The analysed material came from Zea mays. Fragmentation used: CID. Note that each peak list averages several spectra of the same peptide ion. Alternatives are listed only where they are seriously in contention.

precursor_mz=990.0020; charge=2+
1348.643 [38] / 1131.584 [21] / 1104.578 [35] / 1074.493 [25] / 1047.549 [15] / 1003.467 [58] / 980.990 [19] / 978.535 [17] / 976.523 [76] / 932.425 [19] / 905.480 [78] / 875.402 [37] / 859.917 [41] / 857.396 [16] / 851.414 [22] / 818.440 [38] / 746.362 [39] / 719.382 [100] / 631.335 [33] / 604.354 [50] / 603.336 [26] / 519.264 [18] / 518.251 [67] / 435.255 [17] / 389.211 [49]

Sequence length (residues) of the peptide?
Residues: 19.

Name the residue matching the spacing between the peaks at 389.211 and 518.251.
Measured gap 129.040 versus residue mass 129.043: a match to glutamate (E).

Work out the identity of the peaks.
- 604.354: y(6)
- 719.382: y(7) +N[Deamidated]
- 818.440: y(8) +V
- 905.480: y(9) +S
- 976.523: y(10) +A
- 1047.549: y(11) +A
- 1104.578: y(12) +G
- 1348.643: y(14) +DE
- 859.917: y(17)^2+ +QEL
- 389.211: b(3) +FLQ
- 518.251: b(4) +E
- 631.335: b(5) +L
- 746.362: b(6) +D
- 875.402: b(7) +E
- 932.425: b(8) +G
- 1003.467: b(9) +A
- 1074.493: b(10) +A
- 851.414: y(17)-NH3^2+
- 857.396: b(7)-H2O
- 603.336: a(5)
- 980.990: precursor-H2O^2+

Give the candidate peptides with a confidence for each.
FLQELDEGAASVN[Deamidated]GISSLK [0.99]

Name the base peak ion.
The peak at m/z 719.382 is y(7): the last 7 residues (NGISSLK), charge 1+.

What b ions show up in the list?
b3, b4, b5, b6, b7, b8, b9 and b10.